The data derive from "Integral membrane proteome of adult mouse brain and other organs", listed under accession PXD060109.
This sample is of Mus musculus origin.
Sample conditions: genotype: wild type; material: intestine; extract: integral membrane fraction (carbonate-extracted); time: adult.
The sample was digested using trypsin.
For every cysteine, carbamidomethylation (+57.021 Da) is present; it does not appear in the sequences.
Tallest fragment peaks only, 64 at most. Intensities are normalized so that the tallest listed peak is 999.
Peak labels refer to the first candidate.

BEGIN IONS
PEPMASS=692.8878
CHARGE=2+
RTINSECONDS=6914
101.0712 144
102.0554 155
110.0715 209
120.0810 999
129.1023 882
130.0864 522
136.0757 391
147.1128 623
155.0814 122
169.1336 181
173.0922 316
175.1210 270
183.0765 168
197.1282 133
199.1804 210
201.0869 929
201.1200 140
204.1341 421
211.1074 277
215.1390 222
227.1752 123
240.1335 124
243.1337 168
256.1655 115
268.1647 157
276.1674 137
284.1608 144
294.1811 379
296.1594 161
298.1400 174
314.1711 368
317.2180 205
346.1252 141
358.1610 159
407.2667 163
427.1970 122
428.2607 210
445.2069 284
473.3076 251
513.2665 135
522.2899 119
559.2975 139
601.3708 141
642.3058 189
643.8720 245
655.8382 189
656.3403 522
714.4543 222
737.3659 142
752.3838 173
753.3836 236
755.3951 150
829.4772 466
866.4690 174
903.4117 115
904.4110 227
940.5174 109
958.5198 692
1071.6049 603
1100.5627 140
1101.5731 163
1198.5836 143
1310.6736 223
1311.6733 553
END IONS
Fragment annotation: 147.1128 (y1), 204.1341 (y2), 317.2180 (y3), 473.3076 (y4), 601.3708 (y5), 714.4543 (y6), 829.4772 (y7), 958.5198 (y8), 1071.6049 (y9), 201.0869 (b2), 314.1711 (b3), 129.1023 (y1-H2O), 130.0864 (y1-NH3), 940.5174 (y8-H2O), 183.0765 (b2-H2O), 296.1594 (b3-H2O), 102.0554 (a1), 173.0922 (a2), 358.1610 (internal LED), 513.2665 (internal DLQK[Formyl]), 101.0712 (imm(Q))
ID: EAILEDLQK[Formyl]IGK
Match confidence: highly likely, 90%
Backbone bonds with an ion: 10 of 11 | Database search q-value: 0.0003